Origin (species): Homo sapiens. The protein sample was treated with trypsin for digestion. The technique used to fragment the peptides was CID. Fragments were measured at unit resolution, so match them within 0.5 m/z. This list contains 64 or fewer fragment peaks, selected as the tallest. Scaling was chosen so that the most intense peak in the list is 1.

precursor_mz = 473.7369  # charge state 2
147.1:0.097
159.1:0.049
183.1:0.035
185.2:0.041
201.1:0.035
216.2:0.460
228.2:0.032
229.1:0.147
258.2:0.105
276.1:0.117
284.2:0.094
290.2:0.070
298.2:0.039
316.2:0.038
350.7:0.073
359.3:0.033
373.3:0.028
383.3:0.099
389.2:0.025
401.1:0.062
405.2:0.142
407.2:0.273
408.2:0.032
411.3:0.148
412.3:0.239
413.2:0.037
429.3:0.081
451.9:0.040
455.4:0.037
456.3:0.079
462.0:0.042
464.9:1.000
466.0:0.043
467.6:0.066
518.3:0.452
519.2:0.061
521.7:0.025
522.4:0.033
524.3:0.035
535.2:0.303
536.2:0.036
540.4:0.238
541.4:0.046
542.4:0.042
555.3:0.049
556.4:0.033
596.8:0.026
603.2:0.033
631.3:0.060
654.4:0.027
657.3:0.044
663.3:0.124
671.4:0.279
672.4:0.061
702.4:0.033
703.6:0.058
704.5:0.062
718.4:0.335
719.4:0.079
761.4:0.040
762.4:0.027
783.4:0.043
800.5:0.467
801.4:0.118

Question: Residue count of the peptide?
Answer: 8 residues in total.

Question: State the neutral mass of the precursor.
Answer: The calculation (m/z − 1.00728) × 2 returns 945.459 Da.

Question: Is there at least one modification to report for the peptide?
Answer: The answer is no.

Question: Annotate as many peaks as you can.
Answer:
| m/z | ion |
|---|---|
| 147.1 | y1 +Q |
| 276.1 | y2 +E |
| 407.2 | y3 +M |
| 535.2 | y4 +Q |
| 663.3 | y5 +Q |
| 185.2 | b2 +AL |
| 284.2 | b3 +V |
| 412.3 | b4 +Q |
| 540.4 | b5 +Q |
| 671.4 | b6 +M |
| 800.5 | b7 +E |
| 258.2 | y2-H2O |
| 389.2 | y3-H2O |
| 518.3 | y4-NH3 |
| 522.4 | b5-H2O |
| 654.4 | b6-NH3 |
| 783.4 | b7-NH3 |
| 464.9 | prec-H2O++ |
| 408.2 | y3 isotope |
| 413.2 | b4 isotope |
| 519.2 | y4-NH3 isotope |
| 536.2 | y4 isotope |
| 541.4 | b5 isotope |
| 672.4 | b6 isotope |
| 801.4 | b7 isotope |

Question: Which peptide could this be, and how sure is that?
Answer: ALVQQMEQ
Chance of being right: 99%

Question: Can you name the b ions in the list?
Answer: b2, b3, b4, b5, b6 and b7.

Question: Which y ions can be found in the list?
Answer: y1, y2, y3, y4 and y5.

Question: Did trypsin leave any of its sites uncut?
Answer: No missed sites.

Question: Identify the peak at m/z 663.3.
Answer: The ion observed at m/z 663.3 is y5. It represents the last 5 residues (QQMEQ), charge 1+.